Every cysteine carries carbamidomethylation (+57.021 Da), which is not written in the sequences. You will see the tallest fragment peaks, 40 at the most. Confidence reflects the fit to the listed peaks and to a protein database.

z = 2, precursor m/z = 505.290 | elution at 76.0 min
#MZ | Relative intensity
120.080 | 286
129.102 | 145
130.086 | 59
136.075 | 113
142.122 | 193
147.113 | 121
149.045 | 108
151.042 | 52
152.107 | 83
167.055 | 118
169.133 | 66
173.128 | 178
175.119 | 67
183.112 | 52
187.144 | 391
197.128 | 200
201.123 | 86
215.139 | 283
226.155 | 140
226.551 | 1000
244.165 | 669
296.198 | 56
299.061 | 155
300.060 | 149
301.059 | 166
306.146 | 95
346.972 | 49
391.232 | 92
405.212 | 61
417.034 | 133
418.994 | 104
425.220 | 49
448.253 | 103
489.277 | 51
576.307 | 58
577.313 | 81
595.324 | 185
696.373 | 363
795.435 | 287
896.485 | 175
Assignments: 147.113 y1; 244.165 y2; 391.232 y3; 448.253 y4; 595.324 y5; 696.373 y6; 795.435 y7; 896.485 y8; 215.139 b2; 129.102 y1-H2O; 130.086 y1-NH3; 226.155 y2-H2O; 197.128 b2-H2O; 296.198 b3-H2O; 187.144 a2; 173.128 internal-TV-CO; 183.112 internal-TV-H2O; 201.123 internal-TV; 306.146 internal-TFG; 405.212 internal-VTFG; 120.080 imm. F
Hits:
1. LTVTFGFPK (prob. 0.99)
Molecular formula: C50H76N10O12
Monoisotopic mass: 1008.5644 Da
Matched intensity: 59%
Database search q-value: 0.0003
Species: Fervidobacterium changbaicum
Cleavage: one end was not made by the enzyme
Residues the ladder does not order: none

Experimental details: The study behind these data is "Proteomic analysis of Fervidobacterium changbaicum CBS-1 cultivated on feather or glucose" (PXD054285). The sample was sourced from Fervidobacterium changbaicum. Sample details: strain: CBS-1; genome: CP026721. The proteins underwent trypsin digestion. The spectra were recorded on Orbitrap Exploris 480.